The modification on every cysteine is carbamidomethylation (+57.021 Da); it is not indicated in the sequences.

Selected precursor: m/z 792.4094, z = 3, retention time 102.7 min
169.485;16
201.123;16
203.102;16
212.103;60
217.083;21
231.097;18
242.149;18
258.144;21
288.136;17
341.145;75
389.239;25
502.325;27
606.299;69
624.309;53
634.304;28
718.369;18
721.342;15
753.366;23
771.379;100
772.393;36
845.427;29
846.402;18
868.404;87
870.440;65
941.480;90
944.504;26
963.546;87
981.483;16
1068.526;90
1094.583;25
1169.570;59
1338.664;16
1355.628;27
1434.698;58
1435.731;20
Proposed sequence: HGQSITFVAPNEMGYLQIIEK
Confidence: probable
Modifications: none
Molecular formula: C107H167N27O32S
Calculated monoisotopic mass: 2374.1991 Da
Mass error: +3.1 ppm
Bonds covered: 8 of 20
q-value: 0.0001
Protein match: DEAD-box ATP-dependent RNA helicase CshA (cshA, A0AAX1K0W5)
Taxon: Streptococcus mutans
Measured neutral mass: 2374.206 Da
Order not shown by the fragments: H1-T6, P10-E12, G14-Q17, I19-K21
Assigned peaks: 201.123 int. SI, 212.103 int. PN, 242.149 int. LQ, 258.144 y2-H2O+, 341.145 int. PNE, 389.239 y3+, 502.325 y4+, 606.299 b6-H2O+, 624.309 b6+, 753.366 b7-H2O+, 771.379 b7+, 870.440 b8+, 941.480 b9+, 963.546 y8+, 1094.583 y9+
Probable second peptide in the scan: TEWTSIFSGLDSDK (2+), giving 231.097 b2+, 634.304 y6+, 868.404 y8+, 981.483 y9+, 1169.570 y11+

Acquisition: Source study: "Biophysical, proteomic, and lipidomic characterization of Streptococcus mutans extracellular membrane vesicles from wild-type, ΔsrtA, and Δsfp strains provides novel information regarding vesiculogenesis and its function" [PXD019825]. Source organism: Streptococcus mutans serotype C. Sample details: material: cytoplasmic membrane; medium: Terleckyj defined medium; genotype: sfp deletion. Digest: trypsin. Instrument of acquisition: Q Exactive HF.